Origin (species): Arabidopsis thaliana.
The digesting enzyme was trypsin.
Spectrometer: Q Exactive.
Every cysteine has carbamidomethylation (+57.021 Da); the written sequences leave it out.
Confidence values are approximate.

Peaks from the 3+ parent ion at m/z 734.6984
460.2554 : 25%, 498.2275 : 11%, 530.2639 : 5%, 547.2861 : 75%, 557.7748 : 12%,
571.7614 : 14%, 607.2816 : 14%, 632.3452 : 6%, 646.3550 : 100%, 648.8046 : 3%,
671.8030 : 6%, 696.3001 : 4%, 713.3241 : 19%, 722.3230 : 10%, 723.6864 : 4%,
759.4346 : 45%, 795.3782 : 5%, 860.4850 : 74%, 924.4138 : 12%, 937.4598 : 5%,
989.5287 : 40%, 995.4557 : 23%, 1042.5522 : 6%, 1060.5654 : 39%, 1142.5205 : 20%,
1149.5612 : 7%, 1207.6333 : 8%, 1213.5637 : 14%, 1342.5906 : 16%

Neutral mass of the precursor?
That works out to 2201.073 Da: (m/z − 1.00728) × 3.

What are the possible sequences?
M(+15.99)ESFGKVEAFAETLVSGLDR
Est. probability: 0.99

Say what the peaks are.
460.2554 y4 | 547.2861 y5 | 646.3550 y6 | 759.4346 y7 | 860.4850 y8 | 989.5287 y9 | 1060.5654 y10 | 1207.6333 y11 | 696.3001 b6 | 795.3782 b7 | 924.4138 b8 | 995.4557 b9 | 498.2275 b9(2+) | 1142.5205 b10 | 571.7614 b10(2+) | 1213.5637 b11 | 607.2816 b11(2+) | 1342.5906 b12 | 671.8030 b12(2+) | 722.3230 b13(2+) | 530.2639 y5-17 | 1042.5522 y10-18 | 1149.5612 b11-64 | 713.3241 b13-18(2+)